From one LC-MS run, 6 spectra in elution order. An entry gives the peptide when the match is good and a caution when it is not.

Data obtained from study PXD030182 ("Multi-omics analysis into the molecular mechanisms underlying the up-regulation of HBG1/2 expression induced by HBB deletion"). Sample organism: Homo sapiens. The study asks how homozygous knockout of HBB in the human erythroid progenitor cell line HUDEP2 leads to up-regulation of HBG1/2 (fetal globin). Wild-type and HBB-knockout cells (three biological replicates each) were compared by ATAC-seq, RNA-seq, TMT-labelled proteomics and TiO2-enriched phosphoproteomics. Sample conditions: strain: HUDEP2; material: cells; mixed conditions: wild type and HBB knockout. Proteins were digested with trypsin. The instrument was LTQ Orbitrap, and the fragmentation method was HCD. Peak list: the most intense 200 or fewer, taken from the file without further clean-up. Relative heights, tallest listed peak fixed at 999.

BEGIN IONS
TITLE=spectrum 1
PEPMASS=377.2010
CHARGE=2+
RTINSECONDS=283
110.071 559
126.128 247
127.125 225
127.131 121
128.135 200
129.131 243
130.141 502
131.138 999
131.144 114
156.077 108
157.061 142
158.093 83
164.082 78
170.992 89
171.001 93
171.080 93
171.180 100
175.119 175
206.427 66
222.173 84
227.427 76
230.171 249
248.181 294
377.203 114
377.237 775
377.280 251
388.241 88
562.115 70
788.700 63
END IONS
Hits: not identified

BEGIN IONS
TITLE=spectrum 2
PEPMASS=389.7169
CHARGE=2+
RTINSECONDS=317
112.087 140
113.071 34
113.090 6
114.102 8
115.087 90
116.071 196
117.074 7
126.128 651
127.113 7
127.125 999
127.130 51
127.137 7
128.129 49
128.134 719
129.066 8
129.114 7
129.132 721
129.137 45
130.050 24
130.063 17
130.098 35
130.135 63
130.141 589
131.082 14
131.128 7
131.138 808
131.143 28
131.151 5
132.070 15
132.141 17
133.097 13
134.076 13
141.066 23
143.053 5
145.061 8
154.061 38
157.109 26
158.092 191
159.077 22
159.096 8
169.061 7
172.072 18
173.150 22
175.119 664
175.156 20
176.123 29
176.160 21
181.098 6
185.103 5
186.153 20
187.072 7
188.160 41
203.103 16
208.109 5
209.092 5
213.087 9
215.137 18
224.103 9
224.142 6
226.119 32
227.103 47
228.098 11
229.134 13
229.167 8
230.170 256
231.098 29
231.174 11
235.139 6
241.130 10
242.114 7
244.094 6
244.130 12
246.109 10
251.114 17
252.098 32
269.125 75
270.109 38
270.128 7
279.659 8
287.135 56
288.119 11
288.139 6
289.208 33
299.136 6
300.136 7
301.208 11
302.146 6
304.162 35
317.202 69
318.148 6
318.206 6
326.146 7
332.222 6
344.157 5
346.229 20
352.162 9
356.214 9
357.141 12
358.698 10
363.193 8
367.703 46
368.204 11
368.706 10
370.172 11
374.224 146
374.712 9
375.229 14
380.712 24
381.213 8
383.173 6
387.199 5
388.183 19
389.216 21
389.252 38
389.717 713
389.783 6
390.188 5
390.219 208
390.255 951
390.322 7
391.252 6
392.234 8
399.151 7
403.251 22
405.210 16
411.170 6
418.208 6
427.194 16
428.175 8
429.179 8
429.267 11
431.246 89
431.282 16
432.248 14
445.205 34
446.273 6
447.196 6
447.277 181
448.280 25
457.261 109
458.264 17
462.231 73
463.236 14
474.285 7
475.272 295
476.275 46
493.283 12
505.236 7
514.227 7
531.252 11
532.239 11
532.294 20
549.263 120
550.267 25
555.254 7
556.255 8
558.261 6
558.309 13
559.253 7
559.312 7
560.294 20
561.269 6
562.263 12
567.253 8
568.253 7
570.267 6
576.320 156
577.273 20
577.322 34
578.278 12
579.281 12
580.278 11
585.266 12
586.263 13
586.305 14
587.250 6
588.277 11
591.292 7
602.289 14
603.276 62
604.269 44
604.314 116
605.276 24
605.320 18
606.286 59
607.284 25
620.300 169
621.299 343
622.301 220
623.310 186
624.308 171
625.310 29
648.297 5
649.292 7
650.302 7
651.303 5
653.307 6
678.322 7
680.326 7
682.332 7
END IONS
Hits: not identified

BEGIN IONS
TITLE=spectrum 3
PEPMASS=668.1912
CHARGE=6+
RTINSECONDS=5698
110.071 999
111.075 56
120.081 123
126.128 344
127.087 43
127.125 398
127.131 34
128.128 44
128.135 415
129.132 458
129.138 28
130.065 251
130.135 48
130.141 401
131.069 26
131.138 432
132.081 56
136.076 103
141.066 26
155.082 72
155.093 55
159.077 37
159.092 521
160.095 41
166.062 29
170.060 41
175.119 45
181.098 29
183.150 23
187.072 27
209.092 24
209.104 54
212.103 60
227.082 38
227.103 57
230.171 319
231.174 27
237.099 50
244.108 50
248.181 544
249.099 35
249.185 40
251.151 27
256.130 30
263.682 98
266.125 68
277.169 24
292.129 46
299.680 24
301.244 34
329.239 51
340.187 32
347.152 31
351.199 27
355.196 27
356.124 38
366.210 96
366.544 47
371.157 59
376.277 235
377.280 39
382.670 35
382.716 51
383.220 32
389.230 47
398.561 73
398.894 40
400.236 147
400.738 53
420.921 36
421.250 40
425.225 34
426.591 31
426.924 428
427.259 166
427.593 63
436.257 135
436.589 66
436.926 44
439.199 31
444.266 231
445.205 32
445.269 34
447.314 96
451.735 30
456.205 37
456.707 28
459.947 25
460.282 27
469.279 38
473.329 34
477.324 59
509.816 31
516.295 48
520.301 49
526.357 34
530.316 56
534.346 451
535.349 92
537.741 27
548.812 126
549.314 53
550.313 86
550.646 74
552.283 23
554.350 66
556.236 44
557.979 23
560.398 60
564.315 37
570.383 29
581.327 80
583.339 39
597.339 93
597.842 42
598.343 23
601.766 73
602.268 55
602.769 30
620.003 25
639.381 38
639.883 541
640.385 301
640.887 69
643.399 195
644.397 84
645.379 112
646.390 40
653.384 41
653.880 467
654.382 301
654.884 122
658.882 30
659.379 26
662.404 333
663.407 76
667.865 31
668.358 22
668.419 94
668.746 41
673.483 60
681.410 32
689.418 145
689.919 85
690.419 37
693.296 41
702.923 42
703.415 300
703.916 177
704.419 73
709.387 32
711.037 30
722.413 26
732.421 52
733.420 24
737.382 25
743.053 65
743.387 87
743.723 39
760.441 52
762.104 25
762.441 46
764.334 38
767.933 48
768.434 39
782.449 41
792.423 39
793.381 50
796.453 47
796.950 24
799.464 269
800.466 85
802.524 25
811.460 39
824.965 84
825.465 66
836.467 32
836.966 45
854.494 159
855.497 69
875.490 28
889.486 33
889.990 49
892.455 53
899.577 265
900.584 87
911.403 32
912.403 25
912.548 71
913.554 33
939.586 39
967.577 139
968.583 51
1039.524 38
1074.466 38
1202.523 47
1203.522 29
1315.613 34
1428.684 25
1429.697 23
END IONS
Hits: no confident match

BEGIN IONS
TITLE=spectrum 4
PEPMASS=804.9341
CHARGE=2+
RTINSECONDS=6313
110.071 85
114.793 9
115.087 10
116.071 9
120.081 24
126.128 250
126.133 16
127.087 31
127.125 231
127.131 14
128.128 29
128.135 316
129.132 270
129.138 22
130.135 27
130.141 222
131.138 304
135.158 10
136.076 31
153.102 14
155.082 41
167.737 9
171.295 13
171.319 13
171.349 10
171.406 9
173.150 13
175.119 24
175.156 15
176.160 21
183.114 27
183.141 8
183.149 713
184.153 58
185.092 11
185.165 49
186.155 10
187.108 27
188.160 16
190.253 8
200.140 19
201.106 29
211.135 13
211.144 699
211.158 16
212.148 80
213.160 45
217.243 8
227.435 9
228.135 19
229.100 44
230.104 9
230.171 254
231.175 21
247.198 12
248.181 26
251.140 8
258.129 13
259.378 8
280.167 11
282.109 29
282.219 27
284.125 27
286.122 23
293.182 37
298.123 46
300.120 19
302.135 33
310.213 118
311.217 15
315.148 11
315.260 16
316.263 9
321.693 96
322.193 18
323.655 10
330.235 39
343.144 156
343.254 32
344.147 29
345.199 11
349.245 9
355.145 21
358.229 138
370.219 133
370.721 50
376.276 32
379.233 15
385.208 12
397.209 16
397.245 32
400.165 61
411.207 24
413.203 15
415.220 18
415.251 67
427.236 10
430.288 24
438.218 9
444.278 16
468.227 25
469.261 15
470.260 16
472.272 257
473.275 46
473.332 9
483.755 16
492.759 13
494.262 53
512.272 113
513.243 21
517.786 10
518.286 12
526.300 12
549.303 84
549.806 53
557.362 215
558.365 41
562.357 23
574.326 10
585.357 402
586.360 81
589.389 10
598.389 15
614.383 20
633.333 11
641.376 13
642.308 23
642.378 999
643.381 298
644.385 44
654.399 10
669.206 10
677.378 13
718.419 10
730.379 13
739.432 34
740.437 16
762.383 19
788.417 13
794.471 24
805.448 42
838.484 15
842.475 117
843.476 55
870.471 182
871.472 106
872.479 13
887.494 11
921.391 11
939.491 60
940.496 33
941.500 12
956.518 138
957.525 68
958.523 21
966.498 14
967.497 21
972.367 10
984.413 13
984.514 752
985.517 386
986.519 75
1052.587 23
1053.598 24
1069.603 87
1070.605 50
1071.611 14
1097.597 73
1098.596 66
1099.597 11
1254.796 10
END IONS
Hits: none found

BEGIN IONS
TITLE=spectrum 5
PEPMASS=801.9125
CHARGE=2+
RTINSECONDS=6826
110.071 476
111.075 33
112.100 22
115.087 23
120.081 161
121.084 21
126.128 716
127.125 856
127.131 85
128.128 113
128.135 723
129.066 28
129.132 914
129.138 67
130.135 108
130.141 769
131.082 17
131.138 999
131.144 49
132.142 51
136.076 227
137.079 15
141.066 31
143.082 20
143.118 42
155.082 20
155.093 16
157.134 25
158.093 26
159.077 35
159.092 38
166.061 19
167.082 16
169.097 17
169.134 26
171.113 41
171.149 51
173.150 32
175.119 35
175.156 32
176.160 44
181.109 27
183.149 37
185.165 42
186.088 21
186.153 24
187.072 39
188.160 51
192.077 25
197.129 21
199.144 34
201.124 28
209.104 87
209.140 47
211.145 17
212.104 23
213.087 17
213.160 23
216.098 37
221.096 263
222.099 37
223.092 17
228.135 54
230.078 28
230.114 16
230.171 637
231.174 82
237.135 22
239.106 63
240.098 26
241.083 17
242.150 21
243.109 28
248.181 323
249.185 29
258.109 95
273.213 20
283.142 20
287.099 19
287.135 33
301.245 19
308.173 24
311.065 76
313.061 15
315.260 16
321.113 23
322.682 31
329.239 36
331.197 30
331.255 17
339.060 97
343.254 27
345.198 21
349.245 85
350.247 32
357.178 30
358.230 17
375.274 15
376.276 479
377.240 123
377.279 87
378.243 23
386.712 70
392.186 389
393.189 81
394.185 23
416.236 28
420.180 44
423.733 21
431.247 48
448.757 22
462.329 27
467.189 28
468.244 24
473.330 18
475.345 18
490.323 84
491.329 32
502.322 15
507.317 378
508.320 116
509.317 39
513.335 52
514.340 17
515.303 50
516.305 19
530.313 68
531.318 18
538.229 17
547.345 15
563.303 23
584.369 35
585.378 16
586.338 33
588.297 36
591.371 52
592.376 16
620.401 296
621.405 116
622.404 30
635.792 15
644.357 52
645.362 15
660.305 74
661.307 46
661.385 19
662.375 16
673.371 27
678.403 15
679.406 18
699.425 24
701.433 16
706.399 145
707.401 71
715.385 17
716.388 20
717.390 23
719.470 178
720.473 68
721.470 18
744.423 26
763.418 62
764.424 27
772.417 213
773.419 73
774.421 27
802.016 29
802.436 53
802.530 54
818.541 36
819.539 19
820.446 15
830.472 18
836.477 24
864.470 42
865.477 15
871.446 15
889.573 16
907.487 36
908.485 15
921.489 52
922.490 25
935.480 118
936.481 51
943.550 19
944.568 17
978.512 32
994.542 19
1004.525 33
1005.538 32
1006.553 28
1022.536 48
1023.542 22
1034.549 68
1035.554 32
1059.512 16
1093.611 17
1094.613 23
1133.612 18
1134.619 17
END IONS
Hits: no reliable match

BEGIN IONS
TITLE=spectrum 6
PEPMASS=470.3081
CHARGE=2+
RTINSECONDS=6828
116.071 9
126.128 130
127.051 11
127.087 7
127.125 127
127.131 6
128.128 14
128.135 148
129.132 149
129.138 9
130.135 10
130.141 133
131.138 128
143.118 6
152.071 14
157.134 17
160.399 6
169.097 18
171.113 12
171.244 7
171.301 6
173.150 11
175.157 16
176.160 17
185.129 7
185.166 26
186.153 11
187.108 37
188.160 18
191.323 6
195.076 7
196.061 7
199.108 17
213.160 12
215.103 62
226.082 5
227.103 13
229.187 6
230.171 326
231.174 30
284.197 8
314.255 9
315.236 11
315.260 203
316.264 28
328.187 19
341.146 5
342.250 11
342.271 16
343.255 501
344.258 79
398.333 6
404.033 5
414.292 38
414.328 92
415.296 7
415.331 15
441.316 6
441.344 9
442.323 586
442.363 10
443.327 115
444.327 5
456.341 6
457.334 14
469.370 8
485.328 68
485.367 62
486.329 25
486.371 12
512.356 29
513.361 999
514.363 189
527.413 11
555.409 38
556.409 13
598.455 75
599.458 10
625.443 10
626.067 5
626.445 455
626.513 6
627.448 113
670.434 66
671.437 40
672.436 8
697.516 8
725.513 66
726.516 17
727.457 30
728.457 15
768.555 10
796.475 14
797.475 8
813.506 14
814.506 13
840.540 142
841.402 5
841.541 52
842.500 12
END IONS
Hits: unknown